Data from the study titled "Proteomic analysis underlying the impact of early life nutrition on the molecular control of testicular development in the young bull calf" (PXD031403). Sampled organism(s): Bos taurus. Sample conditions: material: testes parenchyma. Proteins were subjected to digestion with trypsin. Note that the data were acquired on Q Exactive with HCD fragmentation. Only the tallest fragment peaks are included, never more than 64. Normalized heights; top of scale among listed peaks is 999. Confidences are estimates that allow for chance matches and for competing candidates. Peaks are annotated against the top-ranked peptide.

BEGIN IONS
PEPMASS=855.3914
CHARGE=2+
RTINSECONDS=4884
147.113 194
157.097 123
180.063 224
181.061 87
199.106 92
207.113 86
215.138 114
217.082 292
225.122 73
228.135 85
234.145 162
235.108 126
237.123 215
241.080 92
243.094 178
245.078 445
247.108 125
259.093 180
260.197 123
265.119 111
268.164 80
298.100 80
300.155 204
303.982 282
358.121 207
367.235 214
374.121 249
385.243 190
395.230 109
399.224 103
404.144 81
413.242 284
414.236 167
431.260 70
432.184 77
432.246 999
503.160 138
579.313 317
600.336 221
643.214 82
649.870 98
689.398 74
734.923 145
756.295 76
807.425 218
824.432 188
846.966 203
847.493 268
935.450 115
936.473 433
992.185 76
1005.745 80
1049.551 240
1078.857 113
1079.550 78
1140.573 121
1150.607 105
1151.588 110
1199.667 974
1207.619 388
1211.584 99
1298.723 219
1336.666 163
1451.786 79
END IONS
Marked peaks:
147.113 y1
217.082 a2
234.145 y2
245.078 b2
374.121 b3
414.236 y4-H2O
432.246 y4
503.160 b4
579.313 y5
643.214 b6-H2O
807.425 y7
936.473 y8
1049.551 y9
1150.607 y10
1207.619 y11
1336.666 y12
Possible peptides:
- DEEEGTIEDLFPTSK, 0.99
Modified residues: none
Mass error: +0.2 ppm
Matched intensity: 38%
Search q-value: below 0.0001
Protein match: X-ray repair cross-complementing protein 5 (XRCC5, A0AAA9T9H6)
Organism: Bos taurus
Precursor neutral mass: 1708.768 Da
Residues the ladder does not order: D1-E2, D9-L10, P12-T13